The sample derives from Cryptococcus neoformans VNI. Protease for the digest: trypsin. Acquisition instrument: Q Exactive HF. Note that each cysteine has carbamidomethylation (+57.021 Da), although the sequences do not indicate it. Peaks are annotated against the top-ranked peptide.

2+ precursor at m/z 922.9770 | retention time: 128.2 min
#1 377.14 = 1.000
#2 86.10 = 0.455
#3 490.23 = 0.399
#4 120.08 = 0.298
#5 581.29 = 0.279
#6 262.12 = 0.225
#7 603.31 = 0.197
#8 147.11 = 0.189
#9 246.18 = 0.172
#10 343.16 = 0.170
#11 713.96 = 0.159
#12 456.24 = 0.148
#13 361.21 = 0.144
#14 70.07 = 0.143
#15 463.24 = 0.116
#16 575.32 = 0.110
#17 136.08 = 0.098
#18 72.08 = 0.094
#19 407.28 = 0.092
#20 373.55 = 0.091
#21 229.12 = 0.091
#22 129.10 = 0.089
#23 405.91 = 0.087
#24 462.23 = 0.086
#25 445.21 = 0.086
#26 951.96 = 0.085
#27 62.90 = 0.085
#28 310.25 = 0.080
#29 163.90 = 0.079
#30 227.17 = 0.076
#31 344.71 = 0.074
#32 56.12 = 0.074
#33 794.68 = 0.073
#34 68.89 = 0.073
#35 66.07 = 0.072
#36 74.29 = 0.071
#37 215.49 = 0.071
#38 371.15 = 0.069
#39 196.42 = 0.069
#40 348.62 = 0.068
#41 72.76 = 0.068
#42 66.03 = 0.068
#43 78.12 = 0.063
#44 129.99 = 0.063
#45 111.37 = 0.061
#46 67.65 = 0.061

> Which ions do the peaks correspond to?
147.11 (y1) | 246.18 (y2) | 361.21 (y3) | 581.29 (y5) | 262.12 (b2) | 377.14 (b3) | 490.23 (b4) | 603.31 (b5) | 129.10 (y1-18) | 462.23 (a4) | 575.32 (a5) | 227.17 (int. LL) | 229.12 (int. DL) | 343.16 (int. NDL) | 456.24 (int. NDLL) | 72.08 (imm. V) | 86.10 (imm. L/I) | 120.08 (imm. F) | 136.08 (imm. Y)

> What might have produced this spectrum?
* FNDLLGSLQLYGYDVK | confident

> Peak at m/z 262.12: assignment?
The peak at m/z 262.12 comes from b2, that is, the first 2 residues (FN), charge 1+.

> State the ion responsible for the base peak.
The peak at m/z 377.14 is the ion b3, which here means the first 3 residues (FND), charge 1+.

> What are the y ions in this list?
y1, y2, y3 and y5.